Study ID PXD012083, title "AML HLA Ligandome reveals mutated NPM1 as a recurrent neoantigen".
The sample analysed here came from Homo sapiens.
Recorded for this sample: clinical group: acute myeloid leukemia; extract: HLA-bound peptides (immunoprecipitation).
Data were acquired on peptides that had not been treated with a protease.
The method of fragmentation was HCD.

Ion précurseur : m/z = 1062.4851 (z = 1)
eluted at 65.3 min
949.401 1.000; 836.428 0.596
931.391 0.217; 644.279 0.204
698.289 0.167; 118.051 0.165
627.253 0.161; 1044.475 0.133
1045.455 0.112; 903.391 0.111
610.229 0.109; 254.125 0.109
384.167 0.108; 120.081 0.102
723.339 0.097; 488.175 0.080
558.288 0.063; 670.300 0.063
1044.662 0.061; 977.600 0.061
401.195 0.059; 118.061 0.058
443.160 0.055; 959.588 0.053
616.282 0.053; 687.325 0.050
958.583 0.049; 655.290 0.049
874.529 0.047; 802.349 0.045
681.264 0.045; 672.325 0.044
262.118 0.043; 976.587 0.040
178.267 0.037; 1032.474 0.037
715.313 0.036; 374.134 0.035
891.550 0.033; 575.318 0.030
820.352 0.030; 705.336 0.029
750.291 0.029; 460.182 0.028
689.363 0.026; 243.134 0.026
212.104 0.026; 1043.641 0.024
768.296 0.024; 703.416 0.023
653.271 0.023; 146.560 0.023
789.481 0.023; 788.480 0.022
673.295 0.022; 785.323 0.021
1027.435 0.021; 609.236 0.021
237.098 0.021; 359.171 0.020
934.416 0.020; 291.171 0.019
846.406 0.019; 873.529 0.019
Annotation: 120.081: imm. F, 243.134: y2-H2O, 262.118: int. FN, 374.134: b3, 401.195: y4-H2O, 460.182: a4, 488.175: b4, 558.288: y5-NH3, 575.318: y5, 616.282: a5, 627.253: b5-NH3, 644.279: b5, 672.325: y6-NH3, 687.325: a6, 689.363: y6, 698.289: b6-NH3, 715.313: b6, 785.323: b7-NH3, 802.349: b7, 836.428: y7, 903.391: a8, 931.391: b8, 934.416: y8-NH3, 1044.475: p-H2O, 1045.455: p-NH3
Assignment: [Gln->pyro-Glu]-QDFNRASEL
Chance of being right: 0.99
Alternatives: none in contention
Calculated mass: 1061.4778 Da | Error: +0.0 ppm | Bond coverage: 7 of 8 | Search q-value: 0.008 | Protein's organism: Homo sapiens | Stretches of unproven order: Q1-D2